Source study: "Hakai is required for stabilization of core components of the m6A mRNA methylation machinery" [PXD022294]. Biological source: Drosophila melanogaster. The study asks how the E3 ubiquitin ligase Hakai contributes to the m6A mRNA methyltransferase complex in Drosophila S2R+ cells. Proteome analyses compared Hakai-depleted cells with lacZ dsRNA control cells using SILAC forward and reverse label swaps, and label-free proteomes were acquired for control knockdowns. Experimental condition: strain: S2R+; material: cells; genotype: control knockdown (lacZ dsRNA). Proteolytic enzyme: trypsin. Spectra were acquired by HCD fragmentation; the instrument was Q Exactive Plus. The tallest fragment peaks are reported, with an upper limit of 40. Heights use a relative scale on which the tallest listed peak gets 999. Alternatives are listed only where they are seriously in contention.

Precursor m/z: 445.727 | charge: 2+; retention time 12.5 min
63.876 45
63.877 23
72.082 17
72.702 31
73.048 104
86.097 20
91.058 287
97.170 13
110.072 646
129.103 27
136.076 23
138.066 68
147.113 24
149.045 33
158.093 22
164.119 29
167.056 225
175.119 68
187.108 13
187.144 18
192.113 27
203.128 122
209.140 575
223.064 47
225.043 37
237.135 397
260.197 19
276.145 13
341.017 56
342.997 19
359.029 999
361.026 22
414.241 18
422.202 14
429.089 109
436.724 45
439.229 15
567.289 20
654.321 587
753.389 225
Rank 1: HVSQTYR (near certain, 99%)
Modifications: none
Calculated monoisotopic mass: 889.4406 Da
Cleavages seen: 5 of 6
From protein: Dynein heavy chain, cytoplasmic (Dhc64C, P37276)
Location: 1005-1011
Stretches of unproven order: T5-Y6
Ions assigned: 72.082 Imm-V, 110.072 Imm-H, 136.076 Imm-Y, 158.093 y1-NH3, 175.119 y1, 187.108 internal VS, 209.140 a2, 237.135 b2, 422.202 y3-NH3, 436.724 prec-H2O(2+), 439.229 y3, 567.289 y4, 654.321 y5, 753.389 y6